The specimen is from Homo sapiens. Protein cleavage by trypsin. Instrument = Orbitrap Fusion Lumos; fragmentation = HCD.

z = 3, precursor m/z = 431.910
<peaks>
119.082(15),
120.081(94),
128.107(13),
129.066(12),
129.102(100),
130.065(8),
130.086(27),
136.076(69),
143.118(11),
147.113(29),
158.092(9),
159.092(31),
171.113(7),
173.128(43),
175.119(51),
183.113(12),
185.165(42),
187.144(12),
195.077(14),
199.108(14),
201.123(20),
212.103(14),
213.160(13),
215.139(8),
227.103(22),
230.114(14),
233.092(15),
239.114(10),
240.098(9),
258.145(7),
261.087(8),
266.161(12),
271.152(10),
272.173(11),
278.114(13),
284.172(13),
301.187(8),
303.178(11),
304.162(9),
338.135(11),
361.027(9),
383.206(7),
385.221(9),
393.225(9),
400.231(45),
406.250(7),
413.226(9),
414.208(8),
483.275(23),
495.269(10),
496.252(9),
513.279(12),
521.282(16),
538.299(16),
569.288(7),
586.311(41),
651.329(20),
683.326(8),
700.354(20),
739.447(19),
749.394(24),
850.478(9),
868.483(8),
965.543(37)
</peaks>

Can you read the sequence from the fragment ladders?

Precursor m/z 431.910 at 3+ works out to 1292.708 Da neutral mass.

y series (read from the C-terminus; start 19.018, water plus a proton):
y1 147.113: +128.095 = K
y2 284.172: +137.059 = H
y3 385.221: +101.049 = T
y4 513.279: +128.058 = Q
y6 739.447: +226.168 = maybe L/I + L/I
y7 868.483: +129.036 = E
y8 965.543: +97.060 = P
The whole peptide (MH+) lies 328.17 above the last y ion, matching unidentified residues

Together the steps give <gap 328.17>PE<gap 226.168>QTHK, with each open stretch written as its mass.

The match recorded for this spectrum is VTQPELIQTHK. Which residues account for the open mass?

The gap of 328.17 is VTQ, calculated 328.175.
The gap of 226.168 is LI, calculated 226.168.
Its calculated mass is 1292.709 Da, and the precursor gives 1292.708.

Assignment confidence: confident, 99%
Peak annotations:
m/z 129.102: y1-H2O
m/z 130.086: y1-NH3
m/z 147.113: y1
m/z 173.128: a2
m/z 183.113: b2-H2O
m/z 201.123: b2
m/z 266.161: y2-H2O
m/z 284.172: y2
m/z 301.187: a3
m/z 385.221: y3
m/z 483.275: y8++
m/z 495.269: y4-H2O
m/z 496.252: y4-NH3
m/z 513.279: y4
m/z 538.299: y9-H2O++
m/z 739.447: y6
m/z 850.478: y7-H2O
m/z 868.483: y7
m/z 965.543: y8